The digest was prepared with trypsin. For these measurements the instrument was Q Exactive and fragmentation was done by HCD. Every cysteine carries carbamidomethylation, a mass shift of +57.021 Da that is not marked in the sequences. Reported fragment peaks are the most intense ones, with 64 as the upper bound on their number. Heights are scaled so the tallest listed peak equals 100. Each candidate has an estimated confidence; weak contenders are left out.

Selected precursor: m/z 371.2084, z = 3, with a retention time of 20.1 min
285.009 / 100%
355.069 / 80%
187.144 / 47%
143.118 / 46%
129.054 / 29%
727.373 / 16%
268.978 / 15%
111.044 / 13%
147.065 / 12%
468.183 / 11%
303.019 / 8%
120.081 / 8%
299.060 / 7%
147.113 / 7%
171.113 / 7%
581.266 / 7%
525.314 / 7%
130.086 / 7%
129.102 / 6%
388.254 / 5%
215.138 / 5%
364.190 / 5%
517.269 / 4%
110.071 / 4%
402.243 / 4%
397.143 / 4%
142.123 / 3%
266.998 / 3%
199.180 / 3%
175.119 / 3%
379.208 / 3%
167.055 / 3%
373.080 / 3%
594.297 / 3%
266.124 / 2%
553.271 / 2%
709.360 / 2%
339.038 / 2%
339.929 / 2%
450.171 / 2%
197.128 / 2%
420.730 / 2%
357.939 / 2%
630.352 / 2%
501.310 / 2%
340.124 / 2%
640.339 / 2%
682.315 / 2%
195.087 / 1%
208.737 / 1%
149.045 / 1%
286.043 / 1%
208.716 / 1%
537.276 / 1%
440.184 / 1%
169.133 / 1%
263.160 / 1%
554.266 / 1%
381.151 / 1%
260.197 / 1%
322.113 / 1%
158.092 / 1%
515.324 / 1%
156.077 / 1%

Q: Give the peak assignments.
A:
* 147.11 = y1
* 260.20 = y2
* 388.25 = y4
* 525.31 = y5
* 263.16 = y5^2+
* 640.34 = y6
* 727.37 = y7
* 364.19 = y7^2+
* 420.73 = y8^2+
* 171.11 = b2
* 129.10 = y1-H2O
* 130.09 = y1-NH3
* 709.36 = y7-H2O
* 143.12 = a2
* 266.12 = internal-HGA
* 322.11 = internal-SDH-H2O
* 340.12 = internal-SDH
* 379.21 = internal-HGAI
* 381.15 = internal-DHGA
* 397.14 = internal-SDHG
* 110.07 = immonium H

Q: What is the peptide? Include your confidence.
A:
  GITISDHGAIK	secure

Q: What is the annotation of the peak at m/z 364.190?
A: The ion y7^2+ gives the peak at m/z 364.190; it corresponds to the last 7 residues (SDHGAIK), charge 2+.